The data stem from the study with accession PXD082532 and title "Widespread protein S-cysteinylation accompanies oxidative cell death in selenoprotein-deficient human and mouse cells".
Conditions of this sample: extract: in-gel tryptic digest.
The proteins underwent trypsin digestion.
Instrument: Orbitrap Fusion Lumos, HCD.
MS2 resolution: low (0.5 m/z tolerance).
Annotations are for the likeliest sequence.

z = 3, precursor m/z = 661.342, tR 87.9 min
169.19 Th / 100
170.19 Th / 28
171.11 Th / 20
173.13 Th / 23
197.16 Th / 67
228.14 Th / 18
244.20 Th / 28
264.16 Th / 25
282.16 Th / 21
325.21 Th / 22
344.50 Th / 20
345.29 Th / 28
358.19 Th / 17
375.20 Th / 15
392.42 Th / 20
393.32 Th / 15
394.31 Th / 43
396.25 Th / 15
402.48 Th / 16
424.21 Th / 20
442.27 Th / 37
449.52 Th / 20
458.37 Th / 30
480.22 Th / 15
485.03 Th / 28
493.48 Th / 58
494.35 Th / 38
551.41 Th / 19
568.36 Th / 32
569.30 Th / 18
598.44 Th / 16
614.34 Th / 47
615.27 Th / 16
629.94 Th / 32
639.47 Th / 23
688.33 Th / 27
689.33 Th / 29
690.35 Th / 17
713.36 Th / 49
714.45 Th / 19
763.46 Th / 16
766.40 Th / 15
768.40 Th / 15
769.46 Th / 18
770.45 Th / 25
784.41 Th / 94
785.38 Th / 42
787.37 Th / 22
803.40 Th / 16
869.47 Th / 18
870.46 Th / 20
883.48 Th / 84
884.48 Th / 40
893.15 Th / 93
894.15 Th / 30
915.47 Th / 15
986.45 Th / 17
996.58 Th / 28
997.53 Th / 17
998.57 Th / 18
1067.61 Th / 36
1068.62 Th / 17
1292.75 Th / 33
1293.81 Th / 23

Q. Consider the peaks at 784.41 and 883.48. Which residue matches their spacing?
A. The gap is 99.07, which matches valine (V), residue mass 99.07.

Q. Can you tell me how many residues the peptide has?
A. 18 residues in total.

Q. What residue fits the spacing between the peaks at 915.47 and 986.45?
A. Measured gap 70.98 versus residue mass 71.04: a match to alanine (A).

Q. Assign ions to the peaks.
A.
m/z 282.16: b2-NH3+
m/z 424.21: y4-H2O+
m/z 442.27: y4+
m/z 458.37: b7++
m/z 598.44: y12++
m/z 614.34: y6+
m/z 615.27: y6+ isotope
m/z 688.33: b5+
m/z 713.36: y7+
m/z 714.45: y7+ isotope
m/z 766.40: y8-H2O+
m/z 769.46: b6-H2O+ or y15-H2O++
m/z 784.41: y8+
m/z 785.38: y8+ isotope
m/z 787.37: b6+
m/z 883.48: y9+
m/z 884.48: y9+ isotope
m/z 915.47: b7+
m/z 986.45: b8+
m/z 996.58: y10+
m/z 997.53: y10+ isotope
m/z 1067.61: y11+
m/z 1068.62: y11+ isotope

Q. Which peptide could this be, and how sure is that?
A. [+42.0106]-QQQFNVQALVAVGDHASK
ID confidence: 90%